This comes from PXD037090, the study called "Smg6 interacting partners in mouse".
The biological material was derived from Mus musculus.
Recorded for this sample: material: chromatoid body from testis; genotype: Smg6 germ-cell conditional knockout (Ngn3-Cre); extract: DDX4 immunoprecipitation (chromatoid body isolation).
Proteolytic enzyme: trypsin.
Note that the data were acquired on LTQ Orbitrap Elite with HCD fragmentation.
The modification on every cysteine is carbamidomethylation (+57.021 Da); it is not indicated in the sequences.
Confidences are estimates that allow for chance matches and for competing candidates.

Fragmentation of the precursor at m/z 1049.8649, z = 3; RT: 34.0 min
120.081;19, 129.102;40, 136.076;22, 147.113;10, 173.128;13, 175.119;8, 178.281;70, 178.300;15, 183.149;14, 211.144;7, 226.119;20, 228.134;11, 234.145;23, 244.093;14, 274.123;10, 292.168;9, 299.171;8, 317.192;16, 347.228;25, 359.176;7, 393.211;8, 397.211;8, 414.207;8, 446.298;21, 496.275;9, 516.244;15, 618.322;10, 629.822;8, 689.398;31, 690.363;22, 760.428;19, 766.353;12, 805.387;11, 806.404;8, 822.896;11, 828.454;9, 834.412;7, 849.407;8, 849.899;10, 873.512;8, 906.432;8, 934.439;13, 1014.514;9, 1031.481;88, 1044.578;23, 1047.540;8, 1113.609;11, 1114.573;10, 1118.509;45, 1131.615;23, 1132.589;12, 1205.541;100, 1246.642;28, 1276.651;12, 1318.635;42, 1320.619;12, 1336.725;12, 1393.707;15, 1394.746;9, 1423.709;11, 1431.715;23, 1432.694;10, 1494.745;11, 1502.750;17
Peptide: YKTPQPIGEVYFTETFDSGNLAGWVLSK, probability 99%
Mods: none
Precursor mass error: +4.1 ppm
Share of listed intensity explained: 37%
Bonds covered: 20 of 27
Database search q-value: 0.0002
Source protein: Calmegin (Clgn, P52194)
Protein positions: 51-78
Stretches of unproven order: Y1-K2, P4-Q5, P6-I7, G8-E9, T13-E14, G19-N20, G23-W24
Annotated peaks: 129.102 (y1-H2O+), 689.398 (y6+), 1246.642 (y12+), 347.228 (y3+), 234.145 (y2+), 1044.578 (y10+), 1131.615 (y11+), 136.076 (Y immonium), 446.298 (y4+), 760.428 (y7+), 120.081 (F immonium), 1393.707 (y13+), 1276.651 (b11+), 1113.609 (b10+), 1423.709 (b12+), 1494.745 (y14+), 1114.573 (y11-NH3+), 147.113 (y1+), 618.322 (b5+), 292.168 (b2+), 828.454 (b7+), 496.275 (PIGEV internal), 1014.514 (b9+), 393.211 (b3+), 873.512 (y8+), 299.171 (NLA internal), 629.822 (b11-H2O++)
Another precursor seems to contribute: LCKENGLDDQLMNLALLSSPEDMIEAAR/3 at m/z 1049.51, with 175.119 (y1+), 274.123 (b2+), 317.192 (y3+), 690.363 (y6+), 805.387 (y7+), 1031.481 (y9+), 1118.509 (y10+), 1205.541 (y11+), 1318.635 (y12+), 1431.715 (y13+), 1502.750 (y14+)